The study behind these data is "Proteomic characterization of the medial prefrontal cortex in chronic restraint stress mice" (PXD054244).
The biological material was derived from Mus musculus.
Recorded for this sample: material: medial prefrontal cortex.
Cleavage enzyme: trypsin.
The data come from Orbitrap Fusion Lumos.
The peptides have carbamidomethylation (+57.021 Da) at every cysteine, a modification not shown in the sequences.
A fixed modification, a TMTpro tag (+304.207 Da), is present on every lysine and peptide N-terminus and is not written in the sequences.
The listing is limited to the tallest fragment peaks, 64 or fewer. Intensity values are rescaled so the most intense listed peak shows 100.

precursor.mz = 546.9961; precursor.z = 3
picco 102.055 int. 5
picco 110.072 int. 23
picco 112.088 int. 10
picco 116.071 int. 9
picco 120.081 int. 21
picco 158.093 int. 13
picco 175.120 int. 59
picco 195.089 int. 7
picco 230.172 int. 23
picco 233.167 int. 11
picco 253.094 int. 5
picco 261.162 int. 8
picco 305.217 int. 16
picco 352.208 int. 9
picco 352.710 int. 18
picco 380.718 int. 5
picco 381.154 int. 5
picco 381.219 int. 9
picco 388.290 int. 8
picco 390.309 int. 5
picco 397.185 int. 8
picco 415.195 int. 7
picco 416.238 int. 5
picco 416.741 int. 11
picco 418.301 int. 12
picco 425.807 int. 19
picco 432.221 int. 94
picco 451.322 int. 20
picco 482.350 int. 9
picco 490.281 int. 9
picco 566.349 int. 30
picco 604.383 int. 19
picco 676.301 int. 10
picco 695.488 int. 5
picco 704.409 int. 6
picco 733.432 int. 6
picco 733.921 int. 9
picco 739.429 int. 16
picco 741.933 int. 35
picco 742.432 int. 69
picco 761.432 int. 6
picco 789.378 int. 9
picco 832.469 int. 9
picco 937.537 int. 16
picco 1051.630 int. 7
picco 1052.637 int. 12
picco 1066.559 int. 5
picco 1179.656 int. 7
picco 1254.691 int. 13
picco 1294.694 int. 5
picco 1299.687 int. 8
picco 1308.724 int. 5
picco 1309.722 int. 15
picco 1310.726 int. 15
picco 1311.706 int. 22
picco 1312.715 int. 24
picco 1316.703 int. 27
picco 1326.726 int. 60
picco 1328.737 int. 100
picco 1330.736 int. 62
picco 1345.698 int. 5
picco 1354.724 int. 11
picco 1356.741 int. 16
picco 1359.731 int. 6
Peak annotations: 432.22 is y3, 175.12 is y1, 604.38 is b5²⁺, 425.81 is b2²⁺, 305.22 is whole tag, 158.09 is y1-NH3, 418.30 is b1, 112.09 is imm(R-NH3), 789.38 is y6, 482.35 is b3²⁺, 415.20 is y3-NH3, 102.06 is imm(E), 390.31 is a1
Candidates, best first:
1. LKIEDQER - near certain
Formula: C59[13C]14H125N15[15N]4O22
Backbone bonds with an ion: 5 of 7
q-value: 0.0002
Neutral mass: 1637.966 Da
Order not shown by the fragments: E4-D5, Q6-E7